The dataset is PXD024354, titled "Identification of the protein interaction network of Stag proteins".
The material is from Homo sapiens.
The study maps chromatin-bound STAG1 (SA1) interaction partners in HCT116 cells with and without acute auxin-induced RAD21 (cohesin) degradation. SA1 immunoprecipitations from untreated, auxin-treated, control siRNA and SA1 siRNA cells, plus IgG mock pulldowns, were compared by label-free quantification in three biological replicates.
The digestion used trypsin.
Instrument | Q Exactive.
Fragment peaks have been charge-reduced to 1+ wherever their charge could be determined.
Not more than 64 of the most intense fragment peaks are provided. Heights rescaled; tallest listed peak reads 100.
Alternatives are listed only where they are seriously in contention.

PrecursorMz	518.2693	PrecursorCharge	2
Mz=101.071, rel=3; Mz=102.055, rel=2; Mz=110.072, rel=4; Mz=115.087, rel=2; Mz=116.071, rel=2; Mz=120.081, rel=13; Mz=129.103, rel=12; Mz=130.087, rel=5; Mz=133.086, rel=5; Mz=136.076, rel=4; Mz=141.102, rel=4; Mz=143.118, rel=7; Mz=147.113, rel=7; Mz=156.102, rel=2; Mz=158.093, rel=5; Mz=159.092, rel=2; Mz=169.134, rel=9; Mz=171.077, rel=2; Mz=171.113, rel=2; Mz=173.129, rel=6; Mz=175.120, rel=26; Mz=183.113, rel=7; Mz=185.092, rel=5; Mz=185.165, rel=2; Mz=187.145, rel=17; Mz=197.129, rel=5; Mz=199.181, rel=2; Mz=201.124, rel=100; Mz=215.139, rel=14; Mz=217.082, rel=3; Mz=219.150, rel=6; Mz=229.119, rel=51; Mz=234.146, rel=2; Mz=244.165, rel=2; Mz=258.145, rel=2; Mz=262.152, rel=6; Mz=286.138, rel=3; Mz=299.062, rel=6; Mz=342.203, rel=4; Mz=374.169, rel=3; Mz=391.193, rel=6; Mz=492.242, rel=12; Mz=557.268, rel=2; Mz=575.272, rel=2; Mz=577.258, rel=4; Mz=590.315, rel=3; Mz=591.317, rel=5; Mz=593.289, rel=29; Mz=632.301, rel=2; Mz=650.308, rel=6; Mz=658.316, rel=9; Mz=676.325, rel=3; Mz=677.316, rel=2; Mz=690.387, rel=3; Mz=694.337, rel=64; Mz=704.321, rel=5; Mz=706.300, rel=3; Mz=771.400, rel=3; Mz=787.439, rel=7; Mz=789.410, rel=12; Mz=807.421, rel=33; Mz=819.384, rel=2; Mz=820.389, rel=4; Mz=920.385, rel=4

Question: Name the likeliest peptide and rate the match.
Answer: DLLTTTSER - 99%

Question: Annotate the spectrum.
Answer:
102.055 imm(E)
158.093 y1-NH3
175.120 y1
187.145 int LT-CO
197.129 int LT-H2O
201.124 a2
215.139 int LT
217.082 int SE
229.119 b2
342.203 b3
374.169 y3-NH3
391.193 y3
492.242 y4
593.289 y5
676.325 y6-H2O
677.316 y6-NH3
694.337 y6
789.410 y7-H2O
807.421 y7

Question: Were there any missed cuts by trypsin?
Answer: Missed cleavages: none.

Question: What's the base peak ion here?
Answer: At m/z 201.124 the ion is a2, which denotes the first 2 residues (DL), charge 1+, minus CO.